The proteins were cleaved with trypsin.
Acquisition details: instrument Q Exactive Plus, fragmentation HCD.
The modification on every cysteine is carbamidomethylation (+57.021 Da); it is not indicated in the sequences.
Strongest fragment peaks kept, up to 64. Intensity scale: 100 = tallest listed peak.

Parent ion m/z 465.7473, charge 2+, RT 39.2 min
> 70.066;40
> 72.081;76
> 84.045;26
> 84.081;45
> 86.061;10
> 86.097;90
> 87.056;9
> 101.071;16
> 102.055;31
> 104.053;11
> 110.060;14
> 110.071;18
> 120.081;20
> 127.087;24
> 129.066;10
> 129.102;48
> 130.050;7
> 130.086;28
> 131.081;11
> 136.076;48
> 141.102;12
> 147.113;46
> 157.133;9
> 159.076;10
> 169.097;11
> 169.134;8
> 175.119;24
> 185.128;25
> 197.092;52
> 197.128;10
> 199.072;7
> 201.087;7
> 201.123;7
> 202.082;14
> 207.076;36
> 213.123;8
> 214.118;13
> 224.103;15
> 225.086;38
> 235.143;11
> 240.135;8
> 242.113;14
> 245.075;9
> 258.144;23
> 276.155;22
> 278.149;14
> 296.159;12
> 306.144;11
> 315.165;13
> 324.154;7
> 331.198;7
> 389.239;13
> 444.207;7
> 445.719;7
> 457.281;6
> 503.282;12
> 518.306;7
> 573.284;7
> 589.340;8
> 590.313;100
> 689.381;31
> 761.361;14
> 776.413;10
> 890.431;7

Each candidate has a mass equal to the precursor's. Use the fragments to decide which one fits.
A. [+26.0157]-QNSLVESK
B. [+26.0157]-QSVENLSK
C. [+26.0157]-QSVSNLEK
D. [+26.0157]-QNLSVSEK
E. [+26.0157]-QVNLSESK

Answer: C

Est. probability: 0.85
Interpreted peaks: y5 = 590.313; imm L/I = 86.097; imm V = 72.081; y1-H2O = 129.102; y1 = 147.113; imm K-NH3 = 84.081; b2-NH3 = 225.086; y6 = 689.381; imm E = 102.055; y1-NH3 = 130.086; imm E-H2O = 84.045; a1 = 127.087; y2-H2O = 258.144; y2 = 276.155; imm Q = 101.071; b2-H2O = 224.103; b2 = 242.113; internal SN = 202.082; internal SNL = 315.165; y3 = 389.239; a2 = 214.118; y4 = 503.282; y7 = 776.413; imm N = 87.056; internal SNLE = 444.207; y5-NH3 = 573.284; b3-NH3 = 324.154